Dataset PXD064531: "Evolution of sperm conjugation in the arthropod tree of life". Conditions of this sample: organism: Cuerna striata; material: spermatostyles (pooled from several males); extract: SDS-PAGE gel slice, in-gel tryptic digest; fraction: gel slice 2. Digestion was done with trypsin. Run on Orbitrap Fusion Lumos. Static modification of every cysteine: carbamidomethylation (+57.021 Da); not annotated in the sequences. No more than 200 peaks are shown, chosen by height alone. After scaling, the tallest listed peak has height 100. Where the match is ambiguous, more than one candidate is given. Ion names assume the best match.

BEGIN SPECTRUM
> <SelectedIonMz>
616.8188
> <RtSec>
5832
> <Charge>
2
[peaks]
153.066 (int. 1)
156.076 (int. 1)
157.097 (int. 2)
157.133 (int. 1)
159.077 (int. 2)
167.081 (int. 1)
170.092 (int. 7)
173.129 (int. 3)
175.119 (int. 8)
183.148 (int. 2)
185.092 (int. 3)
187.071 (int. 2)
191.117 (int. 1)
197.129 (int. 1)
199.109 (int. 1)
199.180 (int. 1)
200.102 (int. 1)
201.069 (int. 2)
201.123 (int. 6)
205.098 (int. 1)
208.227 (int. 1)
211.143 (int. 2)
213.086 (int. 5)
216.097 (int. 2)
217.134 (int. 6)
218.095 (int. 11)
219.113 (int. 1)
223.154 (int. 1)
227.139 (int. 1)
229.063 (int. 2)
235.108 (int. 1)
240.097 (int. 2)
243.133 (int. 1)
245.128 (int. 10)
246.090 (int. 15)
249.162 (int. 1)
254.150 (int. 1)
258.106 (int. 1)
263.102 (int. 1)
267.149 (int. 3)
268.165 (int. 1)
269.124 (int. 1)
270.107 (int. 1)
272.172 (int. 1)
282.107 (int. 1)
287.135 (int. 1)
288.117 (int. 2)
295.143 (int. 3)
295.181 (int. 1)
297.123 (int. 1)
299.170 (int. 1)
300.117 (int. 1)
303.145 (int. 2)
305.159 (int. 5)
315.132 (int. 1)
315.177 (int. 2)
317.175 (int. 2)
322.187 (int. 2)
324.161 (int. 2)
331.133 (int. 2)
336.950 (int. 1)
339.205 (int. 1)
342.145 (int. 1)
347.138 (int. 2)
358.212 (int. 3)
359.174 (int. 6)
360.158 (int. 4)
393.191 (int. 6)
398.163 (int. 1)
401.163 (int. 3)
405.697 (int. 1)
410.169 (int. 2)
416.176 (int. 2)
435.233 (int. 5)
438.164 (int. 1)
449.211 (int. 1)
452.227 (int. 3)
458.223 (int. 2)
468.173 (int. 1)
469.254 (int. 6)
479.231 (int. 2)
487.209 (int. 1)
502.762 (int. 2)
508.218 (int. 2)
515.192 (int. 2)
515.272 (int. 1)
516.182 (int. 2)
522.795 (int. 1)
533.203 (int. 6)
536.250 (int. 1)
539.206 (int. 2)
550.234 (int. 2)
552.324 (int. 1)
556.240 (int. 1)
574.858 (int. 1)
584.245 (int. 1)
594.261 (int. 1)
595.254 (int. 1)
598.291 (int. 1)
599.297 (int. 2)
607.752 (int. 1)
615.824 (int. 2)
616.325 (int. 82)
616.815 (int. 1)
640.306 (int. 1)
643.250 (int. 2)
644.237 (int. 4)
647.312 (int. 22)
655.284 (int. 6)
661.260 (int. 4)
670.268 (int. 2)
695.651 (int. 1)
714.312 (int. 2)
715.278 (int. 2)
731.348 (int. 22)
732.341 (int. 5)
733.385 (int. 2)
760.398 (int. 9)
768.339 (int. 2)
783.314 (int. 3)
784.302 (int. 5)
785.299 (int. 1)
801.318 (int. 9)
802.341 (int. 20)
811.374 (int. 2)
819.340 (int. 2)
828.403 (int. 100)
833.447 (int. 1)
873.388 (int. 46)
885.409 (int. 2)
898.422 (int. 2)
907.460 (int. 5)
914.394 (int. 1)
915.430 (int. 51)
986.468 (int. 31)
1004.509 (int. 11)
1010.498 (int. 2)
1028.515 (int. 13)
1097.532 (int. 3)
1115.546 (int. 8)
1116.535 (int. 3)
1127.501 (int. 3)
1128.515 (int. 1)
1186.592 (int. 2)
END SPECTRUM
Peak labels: 175.119: y1; 272.172: y2; 435.233: y3; 647.312: y5; 324.161: y5^2; 760.398: y6; 907.460: y7; 1004.509: y8; 502.762: y8^2; 201.123: a2; 616.815: prec^2
Hits:
1. DIPFLPDYPR (0.90)
Mods: none
Monoisotopic mass: 1231.6237 Da
Explained intensity: 10%
Backbone bonds with an ion: 7 of 9
Source protein: Carboxylic ester hydrolase (g.20820, A0A1B6G3W4)
Location: 273-282
Neutral mass: 1231.623 Da
Order taken from the database: D1-I2, P6-D7
Likely co-fragmented peptide: MNTGEQASLSPDFFFR, charge 3, m/z 616.29; its peaks: 246.090: b2; 322.187: y2; 347.138: b3; 469.254: y3; 533.203: b5; 616.325: y4; 661.260: b6; 731.348: y5; 828.403: y6; 915.430: y7; 1028.515: y8; 1115.546: y9; 1186.592: y10